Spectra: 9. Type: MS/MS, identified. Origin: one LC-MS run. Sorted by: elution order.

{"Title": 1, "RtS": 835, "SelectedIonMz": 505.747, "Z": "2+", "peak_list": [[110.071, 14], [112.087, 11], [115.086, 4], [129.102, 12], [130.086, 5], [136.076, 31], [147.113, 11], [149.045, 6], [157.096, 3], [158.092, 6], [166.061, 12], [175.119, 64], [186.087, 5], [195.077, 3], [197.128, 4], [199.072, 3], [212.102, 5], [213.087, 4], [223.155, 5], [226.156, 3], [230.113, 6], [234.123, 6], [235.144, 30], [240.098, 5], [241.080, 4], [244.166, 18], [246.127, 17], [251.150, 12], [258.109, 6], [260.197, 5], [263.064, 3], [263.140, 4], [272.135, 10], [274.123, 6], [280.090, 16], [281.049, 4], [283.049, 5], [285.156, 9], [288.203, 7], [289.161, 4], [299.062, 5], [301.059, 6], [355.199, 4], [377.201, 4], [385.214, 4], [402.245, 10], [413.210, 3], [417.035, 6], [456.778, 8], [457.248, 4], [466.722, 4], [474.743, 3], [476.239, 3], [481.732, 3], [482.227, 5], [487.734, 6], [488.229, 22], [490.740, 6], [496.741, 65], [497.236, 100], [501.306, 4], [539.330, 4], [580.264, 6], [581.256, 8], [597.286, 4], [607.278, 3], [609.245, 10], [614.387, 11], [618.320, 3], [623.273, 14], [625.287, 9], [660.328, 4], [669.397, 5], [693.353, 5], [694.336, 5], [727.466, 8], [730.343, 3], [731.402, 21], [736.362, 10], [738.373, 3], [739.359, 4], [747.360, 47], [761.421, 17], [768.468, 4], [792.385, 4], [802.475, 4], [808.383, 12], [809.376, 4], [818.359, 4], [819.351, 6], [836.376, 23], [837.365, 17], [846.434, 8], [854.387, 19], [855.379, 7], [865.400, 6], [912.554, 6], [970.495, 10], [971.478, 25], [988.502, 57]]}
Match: QEISEINR + a sodium ion in place of a proton (+21.982 Da) (site open)
Confidence in the match: 90%
Observed mass: 1009.479 Da
Assignments:
y1: 175.119
y2: 289.161
y3: 402.245
y5: 618.320
y6: 731.402
b2: 280.090
b5: 609.245
b7: 836.376
y1-NH3: 158.092
y2-NH3: 272.135
y7-NH3: 865.400
b2-NH3: 263.064
b7-H2O: 818.359
b7-NH3: 819.351
a5: 581.256
a7: 808.383
parent-H2O^2+: 496.741
parent-NH3^2+: 497.236
imm. R-NH3: 112.087

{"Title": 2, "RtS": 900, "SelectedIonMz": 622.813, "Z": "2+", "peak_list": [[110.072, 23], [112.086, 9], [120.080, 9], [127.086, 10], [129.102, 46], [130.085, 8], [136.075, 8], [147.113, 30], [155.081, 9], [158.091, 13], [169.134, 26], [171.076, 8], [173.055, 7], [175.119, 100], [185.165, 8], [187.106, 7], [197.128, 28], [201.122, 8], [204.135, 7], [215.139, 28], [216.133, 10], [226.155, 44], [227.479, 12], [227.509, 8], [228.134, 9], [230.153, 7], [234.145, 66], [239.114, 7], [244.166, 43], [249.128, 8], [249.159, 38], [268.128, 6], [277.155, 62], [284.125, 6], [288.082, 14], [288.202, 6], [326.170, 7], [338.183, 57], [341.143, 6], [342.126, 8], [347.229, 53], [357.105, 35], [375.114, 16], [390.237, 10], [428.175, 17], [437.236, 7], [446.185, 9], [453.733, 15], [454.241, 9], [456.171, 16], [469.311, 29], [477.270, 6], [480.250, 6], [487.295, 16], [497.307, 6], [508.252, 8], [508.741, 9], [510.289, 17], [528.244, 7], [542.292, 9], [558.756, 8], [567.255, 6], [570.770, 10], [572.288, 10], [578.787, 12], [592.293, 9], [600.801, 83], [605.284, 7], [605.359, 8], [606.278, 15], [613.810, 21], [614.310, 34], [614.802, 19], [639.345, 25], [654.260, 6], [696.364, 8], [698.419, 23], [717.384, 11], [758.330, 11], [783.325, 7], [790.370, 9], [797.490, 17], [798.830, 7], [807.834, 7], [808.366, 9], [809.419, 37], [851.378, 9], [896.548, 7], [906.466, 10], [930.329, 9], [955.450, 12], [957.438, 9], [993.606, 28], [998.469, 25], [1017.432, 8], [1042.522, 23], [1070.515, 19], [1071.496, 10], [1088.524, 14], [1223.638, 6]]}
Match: TKFETEQALR + a sodium ion in place of a proton (+21.982 Da) (site open)
Confidence in the match: 90%
Observed mass: 1243.611 Da
Assignments:
y1: 175.119
y2: 288.202
y4: 487.295
y6: 717.384
y8^2+: 508.252
y9^2+: 572.288
b2: 230.153
b4: 528.244
b6: 758.330
b8: 957.438
b9: 1070.515
y1-NH3: 158.091
y7-NH3: 851.378
y8-NH3: 998.469
a9: 1042.522
parent-H2O^2+: 613.810
parent-NH3^2+: 614.310
imm. R-NH3: 112.086
imm. F: 120.080

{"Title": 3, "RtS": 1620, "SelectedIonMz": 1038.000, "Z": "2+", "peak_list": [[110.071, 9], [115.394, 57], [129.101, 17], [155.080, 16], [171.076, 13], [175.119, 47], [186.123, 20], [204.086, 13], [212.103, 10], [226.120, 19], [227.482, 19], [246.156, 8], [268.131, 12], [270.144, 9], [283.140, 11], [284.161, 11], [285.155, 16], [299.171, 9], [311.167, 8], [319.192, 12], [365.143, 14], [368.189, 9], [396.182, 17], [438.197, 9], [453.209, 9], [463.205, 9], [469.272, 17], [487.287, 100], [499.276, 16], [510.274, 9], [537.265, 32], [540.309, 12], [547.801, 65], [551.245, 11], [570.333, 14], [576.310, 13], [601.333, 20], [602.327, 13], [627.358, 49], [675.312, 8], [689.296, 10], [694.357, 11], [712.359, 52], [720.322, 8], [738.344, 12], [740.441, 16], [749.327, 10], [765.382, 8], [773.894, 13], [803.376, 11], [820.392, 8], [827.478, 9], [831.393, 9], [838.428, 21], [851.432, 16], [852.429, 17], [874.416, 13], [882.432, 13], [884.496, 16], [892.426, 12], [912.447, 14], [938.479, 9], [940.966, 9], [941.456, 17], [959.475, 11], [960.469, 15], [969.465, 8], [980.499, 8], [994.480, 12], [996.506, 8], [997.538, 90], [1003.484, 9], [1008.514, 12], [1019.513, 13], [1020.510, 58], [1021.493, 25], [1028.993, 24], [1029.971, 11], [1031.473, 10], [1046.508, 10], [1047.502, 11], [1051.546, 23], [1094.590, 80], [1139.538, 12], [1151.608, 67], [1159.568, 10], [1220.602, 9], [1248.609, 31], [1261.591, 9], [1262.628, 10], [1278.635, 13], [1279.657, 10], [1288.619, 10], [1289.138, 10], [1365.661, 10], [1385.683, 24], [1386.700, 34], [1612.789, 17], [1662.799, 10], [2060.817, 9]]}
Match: HGGPGGPEPELSPITEGSEAR picked at isotope +1
Confidence in the match: 90%
Calculated mass: 2072.9763 Da | Matched intensity: 10% | Organism: Bos taurus | Observed mass: 2073.985 Da (M+1 peak) | Residues whose order the peaks leave open: H1-G6, P7-E8, E10-L11, P13-E19
Assignments:
y1: 175.119
y2: 246.156
y9: 959.475
y10: 1046.508
y12: 1288.619
y13: 1385.683
b6: 463.205
b8: 689.296
y9-H2O: 941.456
parent-NH3^2+: 1028.993
imm. H: 110.071

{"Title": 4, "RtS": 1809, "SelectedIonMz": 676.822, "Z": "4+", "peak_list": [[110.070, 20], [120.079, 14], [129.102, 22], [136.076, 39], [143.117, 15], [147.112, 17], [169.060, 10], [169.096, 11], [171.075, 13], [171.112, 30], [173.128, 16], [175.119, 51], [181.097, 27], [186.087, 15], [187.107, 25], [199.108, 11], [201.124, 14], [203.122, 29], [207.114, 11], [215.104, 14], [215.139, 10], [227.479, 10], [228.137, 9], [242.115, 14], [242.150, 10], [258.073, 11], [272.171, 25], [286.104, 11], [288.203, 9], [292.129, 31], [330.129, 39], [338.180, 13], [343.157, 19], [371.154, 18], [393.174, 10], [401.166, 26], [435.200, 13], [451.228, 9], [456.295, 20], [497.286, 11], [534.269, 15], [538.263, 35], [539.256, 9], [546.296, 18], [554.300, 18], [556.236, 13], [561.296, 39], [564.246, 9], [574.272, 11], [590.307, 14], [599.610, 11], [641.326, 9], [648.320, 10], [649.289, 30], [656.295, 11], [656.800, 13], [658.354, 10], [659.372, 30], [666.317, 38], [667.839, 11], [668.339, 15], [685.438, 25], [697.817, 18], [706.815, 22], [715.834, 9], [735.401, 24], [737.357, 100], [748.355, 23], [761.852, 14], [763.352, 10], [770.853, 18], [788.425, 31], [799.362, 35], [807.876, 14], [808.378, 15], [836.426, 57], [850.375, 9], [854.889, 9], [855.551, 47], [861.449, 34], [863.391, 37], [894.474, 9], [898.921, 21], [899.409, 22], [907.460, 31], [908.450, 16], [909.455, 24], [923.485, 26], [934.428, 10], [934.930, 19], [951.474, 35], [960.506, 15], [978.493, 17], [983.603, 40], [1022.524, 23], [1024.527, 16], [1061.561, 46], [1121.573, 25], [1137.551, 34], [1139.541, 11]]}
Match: TVHQNSIYHC[+57.0215]ATQGQAAVAQSFER picked at isotope +1
Confidence in the match: 99%
Calculated mass: 2702.2619 Da | Matched intensity: 36% | Observed mass: 2703.259 Da (M+1 peak) | Residues whose order the peaks leave open: T1-V2, Q4-A11, F22-E23
Assignments:
y1: 175.119
y3: 451.228
y4: 538.263
y5: 666.317
y6: 737.357
y7: 836.426
y8: 907.460
y9: 978.493
b2: 201.124
b3: 338.180
b11^2+: 656.295
b12^2+: 706.815
b13^2+: 770.853
b14^2+: 799.362
b15^2+: 863.391
b16^2+: 898.921
b16^3+: 599.610
b17^2+: 934.428
y5-H2O: 648.320
y5-NH3: 649.289
y9-H2O: 960.506
b12-H2O^2+: 697.817
b13-H2O^2+: 761.852
b15-NH3^2+: 854.889
a2: 173.128
internal-AAV: 242.150
imm. H: 110.070
imm. F: 120.079
imm. Y: 136.076
b11^2+ iso1: 656.800
b17^2+ iso1: 934.930

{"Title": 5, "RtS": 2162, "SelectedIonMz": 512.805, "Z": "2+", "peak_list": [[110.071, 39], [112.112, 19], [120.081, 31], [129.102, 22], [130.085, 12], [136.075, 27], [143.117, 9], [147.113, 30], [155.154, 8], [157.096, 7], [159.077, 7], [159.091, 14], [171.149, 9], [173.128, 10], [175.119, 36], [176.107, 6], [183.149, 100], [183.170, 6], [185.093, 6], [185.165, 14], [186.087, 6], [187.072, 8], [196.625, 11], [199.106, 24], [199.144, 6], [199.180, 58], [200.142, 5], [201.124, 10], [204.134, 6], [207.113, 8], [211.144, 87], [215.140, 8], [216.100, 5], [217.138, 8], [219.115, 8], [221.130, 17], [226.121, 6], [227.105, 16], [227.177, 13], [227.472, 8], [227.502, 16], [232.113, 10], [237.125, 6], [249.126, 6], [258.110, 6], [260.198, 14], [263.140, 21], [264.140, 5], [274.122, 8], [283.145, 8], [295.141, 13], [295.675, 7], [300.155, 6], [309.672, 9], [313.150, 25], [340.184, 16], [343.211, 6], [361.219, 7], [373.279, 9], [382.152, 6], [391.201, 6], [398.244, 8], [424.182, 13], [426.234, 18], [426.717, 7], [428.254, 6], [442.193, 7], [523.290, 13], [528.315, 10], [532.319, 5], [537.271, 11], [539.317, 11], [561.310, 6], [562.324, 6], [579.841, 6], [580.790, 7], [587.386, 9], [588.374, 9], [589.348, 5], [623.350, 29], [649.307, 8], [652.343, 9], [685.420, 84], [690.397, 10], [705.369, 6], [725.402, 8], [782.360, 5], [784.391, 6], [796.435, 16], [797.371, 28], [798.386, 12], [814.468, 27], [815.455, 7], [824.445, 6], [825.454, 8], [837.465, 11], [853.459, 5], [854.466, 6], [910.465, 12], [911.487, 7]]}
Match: [+26.0157]-LAEPSQLLK
Confidence in the match: 85%
Calculated mass: 1023.5964 Da | Matched intensity: 37% | Organism: Bos taurus | Observed mass: 1023.595 Da | Residues whose order the peaks leave open: L1-A2, S5-Q6
Assignments:
y1: 147.113
y2: 260.198
y3: 373.279
y5: 588.374
y6: 685.420
y6^2+: 343.211
y7: 814.468
b2: 211.144
b3: 340.184
b6: 652.343
y1-H2O: 129.102
y1-NH3: 130.085
a1: 112.112
a2: 183.149
internal-PSQ-H2O: 295.141
internal-PSQ: 313.150
internal-PSQL: 426.234
internal-EPSQ: 442.193
internal-PSQLL: 539.317

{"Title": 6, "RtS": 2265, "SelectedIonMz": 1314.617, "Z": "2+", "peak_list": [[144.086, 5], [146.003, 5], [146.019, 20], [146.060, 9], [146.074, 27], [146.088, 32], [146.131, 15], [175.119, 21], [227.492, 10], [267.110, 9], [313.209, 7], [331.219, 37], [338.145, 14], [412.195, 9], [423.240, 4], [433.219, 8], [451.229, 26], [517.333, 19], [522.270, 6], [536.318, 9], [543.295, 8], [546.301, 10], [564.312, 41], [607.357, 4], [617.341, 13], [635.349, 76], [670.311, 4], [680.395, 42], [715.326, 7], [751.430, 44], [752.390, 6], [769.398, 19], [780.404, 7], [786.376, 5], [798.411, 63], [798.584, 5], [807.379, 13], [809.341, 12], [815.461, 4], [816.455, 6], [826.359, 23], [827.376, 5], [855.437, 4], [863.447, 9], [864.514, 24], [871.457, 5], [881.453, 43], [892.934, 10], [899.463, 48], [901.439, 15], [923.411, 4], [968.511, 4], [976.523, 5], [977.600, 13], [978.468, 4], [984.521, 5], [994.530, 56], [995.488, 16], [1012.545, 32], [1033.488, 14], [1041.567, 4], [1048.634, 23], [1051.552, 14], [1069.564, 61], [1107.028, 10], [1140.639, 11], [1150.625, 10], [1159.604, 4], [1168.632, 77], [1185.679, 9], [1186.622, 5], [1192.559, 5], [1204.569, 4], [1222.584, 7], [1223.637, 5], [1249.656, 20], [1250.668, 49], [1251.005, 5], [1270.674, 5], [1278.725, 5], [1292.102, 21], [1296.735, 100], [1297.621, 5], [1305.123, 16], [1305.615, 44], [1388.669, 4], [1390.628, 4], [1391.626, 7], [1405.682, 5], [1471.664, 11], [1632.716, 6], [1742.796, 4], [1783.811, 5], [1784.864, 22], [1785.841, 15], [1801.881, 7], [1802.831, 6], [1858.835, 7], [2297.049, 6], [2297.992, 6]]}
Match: WGGNPWQPPTTPSPEPEPEPDRR picked at isotope +1
Confidence in the match: 90%
Calculated mass: 2626.2201 Da | Matched intensity: 19% | Organism: Bos taurus | Observed mass: 2627.219 Da (M+1 peak) | Residues whose order the peaks leave open: W1-G2, G3-N4, P5-Q7, P9-T11, P12-E15, P16-E17, P18-E19, P20-D21
Assignments:
y1: 175.119
y2: 331.219
y4: 543.295
y6: 769.398
y8: 995.488
y12: 1405.682
y16: 1801.881
y16^2+: 901.439
y19^2+: 1107.028
y21^2+: 1192.559
b7: 826.359
b8: 923.411
b11: 1222.584
b15: 1632.716
b17: 1858.835
b21: 2297.049
y2-H2O: 313.209
y8-NH3: 978.468
y12-NH3: 1388.669
y16-NH3: 1784.864
y16-NH3^2+: 892.934
b7-NH3: 809.341
b11-H2O: 1204.569
parent-H2O^2+: 1305.123
parent-NH3^2+: 1305.615

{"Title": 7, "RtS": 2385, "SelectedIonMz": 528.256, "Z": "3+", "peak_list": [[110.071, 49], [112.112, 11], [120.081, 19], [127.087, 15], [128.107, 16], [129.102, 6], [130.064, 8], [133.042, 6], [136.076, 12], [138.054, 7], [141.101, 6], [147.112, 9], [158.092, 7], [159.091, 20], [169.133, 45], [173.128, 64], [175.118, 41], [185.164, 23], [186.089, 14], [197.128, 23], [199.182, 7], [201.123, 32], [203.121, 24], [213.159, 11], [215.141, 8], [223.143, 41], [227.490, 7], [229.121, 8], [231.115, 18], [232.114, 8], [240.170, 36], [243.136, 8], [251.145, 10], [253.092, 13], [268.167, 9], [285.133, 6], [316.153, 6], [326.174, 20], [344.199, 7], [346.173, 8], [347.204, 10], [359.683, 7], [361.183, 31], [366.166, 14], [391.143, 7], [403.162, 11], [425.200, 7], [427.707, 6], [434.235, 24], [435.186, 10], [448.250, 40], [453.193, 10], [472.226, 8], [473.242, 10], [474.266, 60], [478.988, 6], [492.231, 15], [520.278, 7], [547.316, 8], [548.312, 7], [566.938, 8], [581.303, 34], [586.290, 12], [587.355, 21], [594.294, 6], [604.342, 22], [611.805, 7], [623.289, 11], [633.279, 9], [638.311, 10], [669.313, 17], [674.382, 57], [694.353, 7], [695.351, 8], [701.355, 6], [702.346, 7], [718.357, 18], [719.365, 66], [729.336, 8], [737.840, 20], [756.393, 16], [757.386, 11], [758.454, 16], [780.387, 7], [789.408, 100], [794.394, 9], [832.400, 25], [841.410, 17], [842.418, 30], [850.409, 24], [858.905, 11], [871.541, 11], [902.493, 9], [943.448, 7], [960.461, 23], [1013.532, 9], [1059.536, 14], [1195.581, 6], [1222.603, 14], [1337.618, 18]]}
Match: MVLEC[+57.0215]VMN[+0.9840]GVTATR picked at isotope +1
Confidence in the match: 90%
Calculated mass: 1580.7361 Da | Matched intensity: 19% | Organism: Bos taurus | Observed mass: 1581.746 Da (M+1 peak) | Residues whose order the peaks leave open: M1-V2, A12-T13
Assignments:
y1: 175.118
y3: 347.204
y4: 448.250
y5: 547.316
y6: 604.342
y7: 719.365
y8: 850.409
b2: 231.115
b3: 344.199
b4: 473.242
b5: 633.279
y1-NH3: 158.092
y7-H2O: 701.355
y7-NH3: 702.346
y8-H2O: 832.400
a2: 203.121
imm. C(cam): 133.042

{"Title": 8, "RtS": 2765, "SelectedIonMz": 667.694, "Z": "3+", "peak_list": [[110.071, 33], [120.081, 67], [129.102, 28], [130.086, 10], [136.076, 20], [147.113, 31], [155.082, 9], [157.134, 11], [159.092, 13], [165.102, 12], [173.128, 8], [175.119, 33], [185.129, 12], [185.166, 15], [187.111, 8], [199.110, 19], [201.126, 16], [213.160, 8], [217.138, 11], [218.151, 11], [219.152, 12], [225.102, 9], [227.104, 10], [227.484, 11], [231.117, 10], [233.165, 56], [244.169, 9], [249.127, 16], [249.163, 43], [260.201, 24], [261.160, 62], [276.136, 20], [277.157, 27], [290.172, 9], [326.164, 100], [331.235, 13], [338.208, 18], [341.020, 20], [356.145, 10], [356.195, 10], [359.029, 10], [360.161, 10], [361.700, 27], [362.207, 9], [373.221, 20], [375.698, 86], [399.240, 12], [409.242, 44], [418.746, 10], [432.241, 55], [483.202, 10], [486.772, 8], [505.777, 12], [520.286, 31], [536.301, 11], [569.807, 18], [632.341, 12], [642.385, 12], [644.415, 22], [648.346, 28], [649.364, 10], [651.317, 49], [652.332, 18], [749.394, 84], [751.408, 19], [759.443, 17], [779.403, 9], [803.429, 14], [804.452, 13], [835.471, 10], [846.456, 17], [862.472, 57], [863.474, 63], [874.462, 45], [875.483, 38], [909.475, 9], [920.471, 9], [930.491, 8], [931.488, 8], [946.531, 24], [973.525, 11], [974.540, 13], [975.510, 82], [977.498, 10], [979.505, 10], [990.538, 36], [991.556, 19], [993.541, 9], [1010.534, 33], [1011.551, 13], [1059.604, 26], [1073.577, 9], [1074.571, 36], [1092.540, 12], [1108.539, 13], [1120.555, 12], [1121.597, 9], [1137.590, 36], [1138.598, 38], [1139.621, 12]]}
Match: RLEHDVLFQITQFPTR picked at isotope +1
Confidence in the match: 99%
Calculated mass: 1999.0639 Da | Matched intensity: 50% | Organism: Bos taurus | Observed mass: 2000.060 Da (M+1 peak) | Residues whose order the peaks leave open: R1-E3, P14-T15
Assignments:
y1: 175.119
y3: 373.221
y3^2+: 187.111
y4: 520.286
y5: 648.346
y6: 749.394
y7: 862.472
y8: 990.538
y9: 1137.590
b3: 399.240
b4: 536.301
b5: 651.317
b5^2+: 326.164
b6^2+: 375.698
b7: 863.474
b7^2+: 432.241
b8: 1010.534
b8^2+: 505.777
b9: 1138.598
b9^2+: 569.807
y3-NH3: 356.195
y8-NH3: 973.525
y8-H2O^2+: 486.772
b7-NH3: 846.456
internal-VL-CO: 185.166
internal-PT: 199.110
internal-VL: 213.160
internal-LF-CO: 233.165
internal-LF: 261.160
internal-FQ: 276.136
imm. H: 110.071
imm. F: 120.081

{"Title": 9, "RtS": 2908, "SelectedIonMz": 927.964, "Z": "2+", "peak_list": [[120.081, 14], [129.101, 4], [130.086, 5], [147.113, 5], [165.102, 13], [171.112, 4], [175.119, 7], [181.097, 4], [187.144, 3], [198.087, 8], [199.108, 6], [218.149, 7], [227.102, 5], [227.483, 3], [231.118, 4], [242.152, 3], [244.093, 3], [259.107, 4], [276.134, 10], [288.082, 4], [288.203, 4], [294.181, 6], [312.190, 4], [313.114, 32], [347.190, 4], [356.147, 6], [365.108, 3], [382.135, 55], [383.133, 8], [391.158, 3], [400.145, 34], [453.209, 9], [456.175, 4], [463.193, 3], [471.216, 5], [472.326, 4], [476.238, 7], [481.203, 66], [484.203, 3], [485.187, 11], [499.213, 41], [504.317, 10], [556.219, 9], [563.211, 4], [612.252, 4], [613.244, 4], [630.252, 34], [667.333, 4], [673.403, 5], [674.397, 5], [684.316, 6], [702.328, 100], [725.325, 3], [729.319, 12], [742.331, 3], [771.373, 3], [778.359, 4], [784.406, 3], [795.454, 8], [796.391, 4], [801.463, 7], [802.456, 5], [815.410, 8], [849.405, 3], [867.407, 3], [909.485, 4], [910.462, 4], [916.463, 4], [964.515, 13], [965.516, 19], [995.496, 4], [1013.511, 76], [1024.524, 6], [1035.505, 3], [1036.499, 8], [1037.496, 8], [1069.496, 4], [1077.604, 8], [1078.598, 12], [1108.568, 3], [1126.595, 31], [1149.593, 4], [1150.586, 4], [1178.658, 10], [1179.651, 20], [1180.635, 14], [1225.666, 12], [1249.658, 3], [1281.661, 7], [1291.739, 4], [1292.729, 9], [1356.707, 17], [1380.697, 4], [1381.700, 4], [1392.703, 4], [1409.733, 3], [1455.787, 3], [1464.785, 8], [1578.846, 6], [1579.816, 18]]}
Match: [+26.0157]-NGDSVMVLPTIPEEEAK
Confidence in the match: 90%
Calculated mass: 1853.9081 Da | Matched intensity: 60% | Organism: Bos taurus | Observed mass: 1853.913 Da | Residues whose order the peaks leave open: N1-G2, P12-E13
Assignments:
y1: 147.113
y2: 218.149
y3: 347.190
y4: 476.238
y6: 702.328
y7: 815.410
y8: 916.463
y9: 1013.511
y10: 1126.595
y11: 1225.666
y12: 1356.707
y13: 1455.787
b2: 198.087
b3: 313.114
b4: 400.145
b5: 499.213
b6: 630.252
b7: 729.319
y1-H2O: 129.101
y1-NH3: 130.086
y6-H2O: 684.316
y9-H2O: 995.496
b4-H2O: 382.135
b5-H2O: 481.203
a5: 471.216
internal-PT-CO: 171.112
internal-PT-H2O: 181.097
internal-PT: 199.108
internal-PE: 227.102
internal-LPT-H2O: 294.181
internal-LPT: 312.190
internal-PEE: 356.147
internal-PEEE: 485.187

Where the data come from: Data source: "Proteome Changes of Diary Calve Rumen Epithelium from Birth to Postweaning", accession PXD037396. In terms of species, the sample is from Bos taurus. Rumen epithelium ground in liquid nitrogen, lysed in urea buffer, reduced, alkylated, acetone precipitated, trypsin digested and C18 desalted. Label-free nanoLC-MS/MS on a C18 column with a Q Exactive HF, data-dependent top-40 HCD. Conditions of this sample: strain: Holstein; material: rumen epithelium. Digestion: trypsin. How were the spectra acquired? On Q Exactive HF, using HCD.